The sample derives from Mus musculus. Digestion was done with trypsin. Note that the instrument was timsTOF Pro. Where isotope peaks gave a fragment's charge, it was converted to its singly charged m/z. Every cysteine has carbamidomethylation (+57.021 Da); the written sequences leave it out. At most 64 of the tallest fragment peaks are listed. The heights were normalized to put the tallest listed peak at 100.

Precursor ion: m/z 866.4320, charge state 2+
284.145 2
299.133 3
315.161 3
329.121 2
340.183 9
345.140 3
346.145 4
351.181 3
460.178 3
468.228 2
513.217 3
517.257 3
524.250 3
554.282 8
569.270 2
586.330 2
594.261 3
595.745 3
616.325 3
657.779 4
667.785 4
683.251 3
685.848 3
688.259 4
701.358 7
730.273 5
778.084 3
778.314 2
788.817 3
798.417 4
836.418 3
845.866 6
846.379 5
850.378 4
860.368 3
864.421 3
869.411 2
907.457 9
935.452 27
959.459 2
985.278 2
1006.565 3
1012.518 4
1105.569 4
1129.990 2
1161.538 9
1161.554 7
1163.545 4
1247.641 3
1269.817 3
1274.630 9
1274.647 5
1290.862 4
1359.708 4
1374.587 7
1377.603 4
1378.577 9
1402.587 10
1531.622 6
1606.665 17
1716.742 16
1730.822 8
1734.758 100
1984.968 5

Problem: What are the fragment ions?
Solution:
* 345.14 = y2
* 554.28 = b4
* 701.36 = b5
* 864.42 = b6
* 935.45 = b7
* 468.23 = b7²⁺
* 1161.55 = b9
* 1274.63 = b10
* 685.85 = b11-NH3²⁺
* 836.42 = a6
* 907.46 = a7

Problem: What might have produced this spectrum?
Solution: RHPYFYAPELLYY, 99%

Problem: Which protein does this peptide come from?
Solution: Albumin (Alb, P07724), residues 169 to 181; the same sequence is also encoded elsewhere (other genes: 1).

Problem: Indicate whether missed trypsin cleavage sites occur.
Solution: 1 missed, following R1.

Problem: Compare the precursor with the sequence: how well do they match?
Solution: m/z calculated: 866.4301. Resulting error: +2.2 ppm.

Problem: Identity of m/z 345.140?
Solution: mz=345.140; ion=y2; description=the last 2 residues (YY), charge 1+